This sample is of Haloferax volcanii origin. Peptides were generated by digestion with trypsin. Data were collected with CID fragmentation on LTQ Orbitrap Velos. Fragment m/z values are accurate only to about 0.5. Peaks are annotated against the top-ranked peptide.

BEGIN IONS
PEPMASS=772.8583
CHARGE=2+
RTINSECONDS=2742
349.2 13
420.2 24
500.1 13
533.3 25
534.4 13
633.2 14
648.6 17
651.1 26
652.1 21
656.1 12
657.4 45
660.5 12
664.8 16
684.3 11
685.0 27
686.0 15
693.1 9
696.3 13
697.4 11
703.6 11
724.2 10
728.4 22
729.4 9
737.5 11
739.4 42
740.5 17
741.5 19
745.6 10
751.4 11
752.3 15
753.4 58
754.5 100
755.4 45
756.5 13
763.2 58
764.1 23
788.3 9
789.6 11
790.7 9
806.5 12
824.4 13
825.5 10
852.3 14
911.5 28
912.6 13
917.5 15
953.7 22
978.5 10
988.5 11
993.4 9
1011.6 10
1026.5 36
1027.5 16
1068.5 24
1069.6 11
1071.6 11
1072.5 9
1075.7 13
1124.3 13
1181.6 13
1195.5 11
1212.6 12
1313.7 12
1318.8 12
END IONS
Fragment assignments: y(6) (739.4), y(7) (852.3), y(8) (953.7), y(9) (1068.5), y(10) (1181.6), b(7) (806.5), y(6) M+1 (740.5), y(9) M+1 (1069.6)
Top candidate: SEM(+15.99)LDTLSQDYVK (probable)
PTMs: oxidation on M3
Monoisotopic mass: 1543.7076 Da
Precursor error: -3.6 ppm
Matched intensity: 13%
Neutral mass: 1543.702 Da
Residues whose order the peaks leave open: S1-M3, S8-K13